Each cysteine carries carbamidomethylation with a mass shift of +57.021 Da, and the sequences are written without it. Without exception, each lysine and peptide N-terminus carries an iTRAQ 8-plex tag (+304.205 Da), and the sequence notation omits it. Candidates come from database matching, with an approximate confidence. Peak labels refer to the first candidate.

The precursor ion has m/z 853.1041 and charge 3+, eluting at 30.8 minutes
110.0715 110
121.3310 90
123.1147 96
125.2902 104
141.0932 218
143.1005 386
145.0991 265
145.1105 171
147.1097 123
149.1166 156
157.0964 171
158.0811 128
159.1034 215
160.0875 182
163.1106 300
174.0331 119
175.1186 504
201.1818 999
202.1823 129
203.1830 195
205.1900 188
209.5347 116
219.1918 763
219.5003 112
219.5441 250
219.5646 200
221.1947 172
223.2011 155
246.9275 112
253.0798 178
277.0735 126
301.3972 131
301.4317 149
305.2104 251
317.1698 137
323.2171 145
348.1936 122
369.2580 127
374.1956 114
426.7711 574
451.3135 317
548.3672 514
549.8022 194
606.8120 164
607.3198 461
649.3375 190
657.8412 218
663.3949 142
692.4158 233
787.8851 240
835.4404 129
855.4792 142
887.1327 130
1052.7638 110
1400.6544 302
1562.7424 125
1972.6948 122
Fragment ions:
451.31 y1 +K
548.37 y2 +P
692.42 y4 +GS
855.48 y5 +Y
369.26 b1(2+) +K
426.77 b2(2+) +N[Deamidated]
549.80 b4(2+) +MD
607.32 b5(2+) +D
657.84 b6(2+) +T
787.89 b8(2+) +ME
649.34 b6-17(2+)
305.21 intact tag
Peptide: KN[Deamidated]MDDTMEQYGSPK
Confidence in the match: 0.99
Mods: deamidation on N2
Calculated monoisotopic mass: 2556.2968 Da
Precursor mass error: -2.5 ppm
Bond coverage: 10 of 13
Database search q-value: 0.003
Observed mass: 2556.290 Da
Order taken from the database: M3-D4, M7-E8, G11-S12

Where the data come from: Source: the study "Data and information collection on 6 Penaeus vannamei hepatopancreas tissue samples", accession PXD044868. This one is from Penaeus vannamei. Sample conditions: material: hepatopancreas; treatment: white spot syndrome virus infection; time: 12 h post infection. Peptides were produced with trypsin as the protease. Source instrument: Q Exactive HF.